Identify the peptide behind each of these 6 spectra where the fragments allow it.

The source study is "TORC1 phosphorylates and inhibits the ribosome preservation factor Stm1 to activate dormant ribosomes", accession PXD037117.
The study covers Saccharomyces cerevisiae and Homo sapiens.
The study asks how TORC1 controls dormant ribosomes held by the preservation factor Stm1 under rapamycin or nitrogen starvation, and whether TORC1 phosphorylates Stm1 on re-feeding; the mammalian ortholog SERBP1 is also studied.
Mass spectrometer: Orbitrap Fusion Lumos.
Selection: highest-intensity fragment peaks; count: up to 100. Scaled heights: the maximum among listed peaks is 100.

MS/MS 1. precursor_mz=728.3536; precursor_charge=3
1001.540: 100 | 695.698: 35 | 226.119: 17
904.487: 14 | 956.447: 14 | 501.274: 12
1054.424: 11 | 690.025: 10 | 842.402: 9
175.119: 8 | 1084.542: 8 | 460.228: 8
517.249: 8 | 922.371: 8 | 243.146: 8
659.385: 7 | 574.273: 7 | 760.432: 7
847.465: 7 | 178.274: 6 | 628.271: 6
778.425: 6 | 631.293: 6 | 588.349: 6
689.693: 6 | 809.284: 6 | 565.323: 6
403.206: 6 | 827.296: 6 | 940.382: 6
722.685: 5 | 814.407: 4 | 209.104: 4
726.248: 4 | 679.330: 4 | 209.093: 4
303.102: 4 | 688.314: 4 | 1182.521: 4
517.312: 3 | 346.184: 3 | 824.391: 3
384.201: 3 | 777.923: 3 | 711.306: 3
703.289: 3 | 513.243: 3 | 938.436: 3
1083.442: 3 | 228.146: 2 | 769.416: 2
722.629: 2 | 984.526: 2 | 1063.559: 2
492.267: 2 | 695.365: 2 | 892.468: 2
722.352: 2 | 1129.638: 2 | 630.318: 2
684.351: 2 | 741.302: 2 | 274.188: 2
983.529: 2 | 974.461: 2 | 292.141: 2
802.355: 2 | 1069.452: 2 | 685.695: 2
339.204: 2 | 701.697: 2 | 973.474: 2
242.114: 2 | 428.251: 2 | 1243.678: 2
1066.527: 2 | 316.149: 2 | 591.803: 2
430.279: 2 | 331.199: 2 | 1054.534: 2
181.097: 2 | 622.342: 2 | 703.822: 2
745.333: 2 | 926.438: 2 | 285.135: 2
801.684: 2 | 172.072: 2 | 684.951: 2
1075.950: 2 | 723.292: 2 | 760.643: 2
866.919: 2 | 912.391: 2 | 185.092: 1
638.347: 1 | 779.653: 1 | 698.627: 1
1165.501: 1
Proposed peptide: RASS(+79.97)EDTLNKPGSTAASGVVR
Estimated confidence: tentative, 50%
Also possible: RAS(+79.97)SEDTLNKPGSTAASGVVR (tentative, 45%)
The site of the modification is ambiguous.
What each peak is, assuming the first: y(1) 175.119, b(2) 228.146, int PGS 242.114, int NK 243.146, y(2) 274.188, b(4)-H3PO4 384.201, y(4) 430.279, y(11)-H2O++ 492.267, y(11)++ 501.274, b(5)-H3PO4 513.243, y(5) 517.312, y(12)++ 565.323, y(6) 588.349, y(13)++ 622.342, b(6)-H3PO4 628.271, y(7) 659.385, parent-H3PO4+++ 695.698, parent-H2O+++ 722.352, parent-NH3+++ 722.685, b(6) 726.248, y(8) 760.432, y(16)-H2O++ 777.923, b(7)-H2O 809.284, b(7) 827.296, b(8)-H3PO4 842.402, y(9) 847.465, y(10) 904.487, a(8) 912.391, b(8)-H2O 922.371, y(18)-NH3++ 926.438, b(8) 940.382, b(9)-H3PO4 956.447, y(11)-H2O 983.529, y(11)-H2O isotope 984.526, y(11) 1001.540, b(9) 1054.424, b(10)-H3PO4 1084.542, y(12) 1129.638, b(10)-NH3 1165.501, b(10) 1182.521, y(13) 1243.678

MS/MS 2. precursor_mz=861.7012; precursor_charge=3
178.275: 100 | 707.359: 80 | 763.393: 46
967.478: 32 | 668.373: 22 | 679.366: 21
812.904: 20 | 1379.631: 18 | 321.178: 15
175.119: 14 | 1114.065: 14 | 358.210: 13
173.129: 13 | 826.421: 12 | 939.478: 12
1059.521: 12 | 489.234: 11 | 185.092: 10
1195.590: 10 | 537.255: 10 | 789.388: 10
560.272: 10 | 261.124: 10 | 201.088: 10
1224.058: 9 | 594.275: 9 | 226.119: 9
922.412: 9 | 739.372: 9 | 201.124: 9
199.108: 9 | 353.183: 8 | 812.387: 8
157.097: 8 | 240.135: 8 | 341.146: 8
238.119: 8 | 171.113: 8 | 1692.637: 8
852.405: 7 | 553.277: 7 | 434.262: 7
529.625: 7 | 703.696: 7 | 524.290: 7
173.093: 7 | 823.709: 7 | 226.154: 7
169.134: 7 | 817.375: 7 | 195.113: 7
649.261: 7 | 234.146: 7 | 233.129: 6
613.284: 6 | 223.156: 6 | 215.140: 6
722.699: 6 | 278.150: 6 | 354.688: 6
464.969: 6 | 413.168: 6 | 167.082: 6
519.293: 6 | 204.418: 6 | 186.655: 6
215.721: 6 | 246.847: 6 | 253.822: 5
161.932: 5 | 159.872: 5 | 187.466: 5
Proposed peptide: RHQDGLPYIDDS(+79.97)PSSS(+79.97)PHLSSK
Estimated confidence: tentative, 40%
Also possible: RHQDGLPYIDDSPS(+79.97)SS(+79.97)PHLSSK (speculative, 30%); RHQDGLPYIDDS(+79.97)PSS(+79.97)SPHLSSK (speculative, 10%); RHQDGLPYIDDSPSS(+79.97)S(+79.97)PHLSSK (speculative, 5%)
The site of the modification is ambiguous.
What each peak is, assuming the first: y(2) 234.146, y(3) 321.178, y(4) 434.262, int PYID 489.234, b(4) 537.255, b(5) 594.275, y(6) 668.373, a(6) 679.366, b(6) 707.359, y(8) 922.412, a(8) 939.478, b(8) 967.478, b(10) 1195.590, b(12)-H3PO4 1379.631

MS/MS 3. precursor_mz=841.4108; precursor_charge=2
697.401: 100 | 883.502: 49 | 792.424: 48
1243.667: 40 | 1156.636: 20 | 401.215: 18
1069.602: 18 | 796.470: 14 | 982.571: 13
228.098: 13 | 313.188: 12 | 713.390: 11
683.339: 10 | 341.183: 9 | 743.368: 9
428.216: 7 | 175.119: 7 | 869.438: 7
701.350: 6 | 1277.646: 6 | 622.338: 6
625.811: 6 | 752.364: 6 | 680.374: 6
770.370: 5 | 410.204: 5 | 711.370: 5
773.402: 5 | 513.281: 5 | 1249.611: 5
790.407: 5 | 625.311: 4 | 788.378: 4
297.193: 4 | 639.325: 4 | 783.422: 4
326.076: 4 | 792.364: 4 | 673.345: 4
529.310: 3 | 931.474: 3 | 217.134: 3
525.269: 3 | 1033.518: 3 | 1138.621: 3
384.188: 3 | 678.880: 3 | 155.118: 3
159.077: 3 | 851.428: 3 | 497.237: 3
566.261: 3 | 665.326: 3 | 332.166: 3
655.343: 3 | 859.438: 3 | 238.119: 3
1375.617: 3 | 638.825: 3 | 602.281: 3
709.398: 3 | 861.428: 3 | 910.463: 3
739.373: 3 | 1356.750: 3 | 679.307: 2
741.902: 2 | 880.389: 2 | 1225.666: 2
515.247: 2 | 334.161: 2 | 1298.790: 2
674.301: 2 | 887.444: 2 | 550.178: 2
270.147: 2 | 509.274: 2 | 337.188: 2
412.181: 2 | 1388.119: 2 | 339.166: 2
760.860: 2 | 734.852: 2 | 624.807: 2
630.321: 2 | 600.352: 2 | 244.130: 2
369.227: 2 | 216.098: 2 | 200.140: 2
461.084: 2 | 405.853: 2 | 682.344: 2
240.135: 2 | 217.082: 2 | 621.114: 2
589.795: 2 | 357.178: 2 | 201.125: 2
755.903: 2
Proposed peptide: TGS(+79.97)ISSSVSVPAKPER
Estimated confidence: firm, 99%
Modified residues: phosphorylation on S3
Calculated monoisotopic mass: 1680.8084 Da
Precursor error: -0.8 ppm
Residues whose order the peaks leave open: T1-G2, P14-E15
What each peak is: b(2) 159.077, y(1) 175.119, int AK 200.140, int IS 201.125, b(3)-H3PO4 228.098, int PAK 297.193, b(3) 326.076, b(4)-H3PO4 341.183, y(3)-NH3 384.188, y(3) 401.215, b(5)-H3PO4 428.216, b(6)-H3PO4 515.247, y(4) 529.310, y(5) 600.352, b(7)-H3PO4 602.281, y(12)++ 622.338, y(13)++ 678.880, y(6)-NH3 680.374, y(6) 697.401, b(8)-H3PO4 701.350, y(14)-H3PO4++ 713.390, y(15)-H3PO4++ 741.902, b(9)-H3PO4 788.378, parent-H3PO4++ 792.424, y(7) 796.470, y(8) 883.502, b(10)-H3PO4 887.444, y(9) 982.571, y(10) 1069.602, y(11)-H2O 1138.621, y(11) 1156.636, y(12)-H2O 1225.666, y(12) 1243.667, y(13) 1356.750

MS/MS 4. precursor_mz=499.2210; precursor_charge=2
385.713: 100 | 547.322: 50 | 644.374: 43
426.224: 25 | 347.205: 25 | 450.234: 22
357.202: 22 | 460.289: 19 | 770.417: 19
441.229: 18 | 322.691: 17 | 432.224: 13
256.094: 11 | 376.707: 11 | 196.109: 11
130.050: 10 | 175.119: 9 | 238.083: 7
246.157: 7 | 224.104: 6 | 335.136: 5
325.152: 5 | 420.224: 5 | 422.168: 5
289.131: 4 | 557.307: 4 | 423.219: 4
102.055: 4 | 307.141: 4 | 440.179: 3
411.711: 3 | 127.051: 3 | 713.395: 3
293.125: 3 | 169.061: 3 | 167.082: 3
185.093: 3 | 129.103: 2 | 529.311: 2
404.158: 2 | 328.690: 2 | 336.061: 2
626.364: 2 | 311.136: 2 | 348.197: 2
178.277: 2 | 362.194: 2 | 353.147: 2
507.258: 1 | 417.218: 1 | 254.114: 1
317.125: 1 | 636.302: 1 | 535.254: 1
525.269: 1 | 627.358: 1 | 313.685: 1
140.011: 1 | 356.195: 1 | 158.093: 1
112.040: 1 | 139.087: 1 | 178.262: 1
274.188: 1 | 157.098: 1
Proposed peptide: no confident match

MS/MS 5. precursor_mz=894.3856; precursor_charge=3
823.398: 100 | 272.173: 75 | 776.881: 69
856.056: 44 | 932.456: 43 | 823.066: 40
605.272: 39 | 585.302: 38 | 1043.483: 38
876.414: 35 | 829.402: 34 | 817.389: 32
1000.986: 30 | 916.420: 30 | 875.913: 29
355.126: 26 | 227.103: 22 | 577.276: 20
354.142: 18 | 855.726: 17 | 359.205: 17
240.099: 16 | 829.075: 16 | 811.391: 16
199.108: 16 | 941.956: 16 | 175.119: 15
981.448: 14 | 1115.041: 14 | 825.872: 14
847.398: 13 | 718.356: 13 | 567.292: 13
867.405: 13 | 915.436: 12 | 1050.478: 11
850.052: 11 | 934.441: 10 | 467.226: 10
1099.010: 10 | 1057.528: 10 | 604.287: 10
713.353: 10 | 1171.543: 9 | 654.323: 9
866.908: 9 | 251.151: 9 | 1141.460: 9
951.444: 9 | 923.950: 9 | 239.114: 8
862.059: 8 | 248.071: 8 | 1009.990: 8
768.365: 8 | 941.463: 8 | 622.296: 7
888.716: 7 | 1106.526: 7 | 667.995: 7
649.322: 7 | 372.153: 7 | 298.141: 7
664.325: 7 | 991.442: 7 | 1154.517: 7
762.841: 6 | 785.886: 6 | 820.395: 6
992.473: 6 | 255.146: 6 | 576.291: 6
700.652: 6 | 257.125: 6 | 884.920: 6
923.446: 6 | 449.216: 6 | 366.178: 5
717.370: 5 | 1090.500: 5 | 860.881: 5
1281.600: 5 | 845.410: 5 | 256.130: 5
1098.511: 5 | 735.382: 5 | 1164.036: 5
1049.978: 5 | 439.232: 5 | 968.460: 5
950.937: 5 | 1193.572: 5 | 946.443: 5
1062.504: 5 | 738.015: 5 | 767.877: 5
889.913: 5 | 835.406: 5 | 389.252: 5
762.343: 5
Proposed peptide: QQDLHLES(+79.97)PQRQPEYS(+79.97)PESPR
Estimated confidence: firm, 99%
Modified residues: phosphorylation on S8 and phosphorylation on S16
Calculated monoisotopic mass: 2680.1320 Da
Precursor error: +1.1 ppm
Residues whose order the peaks leave open: L4-H5, E7-S8, P9-Q12, P13-S16, P17-E18
What each peak is: y(1) 175.119, int PE-CO 199.108, int PE 227.103, b(2)-H2O 239.114, b(2)-NH3 240.099, int LH 251.151, y(2)-NH3 255.146, b(2) 257.125, y(2) 272.173, b(3)-H2O 354.142, b(3)-NH3 355.126, y(3) 359.205, int DLH 366.178, b(3) 372.153, b(4)-H2O 467.226, y(5)-H2O 567.292, y(5) 585.302, b(5)-H2O 604.287, b(5)-NH3 605.272, b(5) 622.296, y(6)-H3PO4 654.323, y(11)-H3PO4++ 664.325, b(6)-H2O 717.370, b(6)-NH3 718.356, b(6) 735.382, b(12)-NH3++ 762.343, b(12)-NH3++ isotope 762.841, y(13)-H3PO4++ 776.881, y(7)-H3PO4 817.389, y(13)++ 825.872, b(7)-NH3 847.398, parent-NH3+++ 888.716, y(16)-H3PO4++ 981.448, y(9)-H3PO4 1043.483, y(17)-H3PO4++ 1049.978, y(17)-H3PO4++ isotope 1050.478, y(18)-H3PO4++ 1106.526, y(9) 1141.460, y(19)-H3PO4++ 1164.036, y(10)-H3PO4 1171.543

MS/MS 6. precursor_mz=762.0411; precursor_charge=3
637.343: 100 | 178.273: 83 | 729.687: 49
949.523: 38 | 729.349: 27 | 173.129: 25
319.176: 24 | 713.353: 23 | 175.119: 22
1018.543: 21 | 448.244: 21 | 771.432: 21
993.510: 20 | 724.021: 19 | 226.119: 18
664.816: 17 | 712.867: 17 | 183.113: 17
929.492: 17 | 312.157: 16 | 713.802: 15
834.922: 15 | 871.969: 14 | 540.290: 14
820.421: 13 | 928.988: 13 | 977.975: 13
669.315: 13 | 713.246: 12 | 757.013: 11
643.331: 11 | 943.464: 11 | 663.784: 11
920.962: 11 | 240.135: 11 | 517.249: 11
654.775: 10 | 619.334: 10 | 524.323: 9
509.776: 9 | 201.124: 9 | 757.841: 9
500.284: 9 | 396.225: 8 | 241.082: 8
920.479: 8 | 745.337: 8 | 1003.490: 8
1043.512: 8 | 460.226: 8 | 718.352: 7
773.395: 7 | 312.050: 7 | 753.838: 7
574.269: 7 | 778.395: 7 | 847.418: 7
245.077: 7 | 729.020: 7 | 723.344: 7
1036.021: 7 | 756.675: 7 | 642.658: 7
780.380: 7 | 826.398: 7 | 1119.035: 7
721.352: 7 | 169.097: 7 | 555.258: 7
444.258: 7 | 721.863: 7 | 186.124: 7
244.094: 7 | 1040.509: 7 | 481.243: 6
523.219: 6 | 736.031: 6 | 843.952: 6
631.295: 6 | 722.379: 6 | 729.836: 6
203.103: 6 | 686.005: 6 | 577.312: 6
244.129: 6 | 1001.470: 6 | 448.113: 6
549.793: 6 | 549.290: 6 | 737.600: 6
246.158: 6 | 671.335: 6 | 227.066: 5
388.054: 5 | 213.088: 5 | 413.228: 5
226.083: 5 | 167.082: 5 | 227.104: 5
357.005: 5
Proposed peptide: none found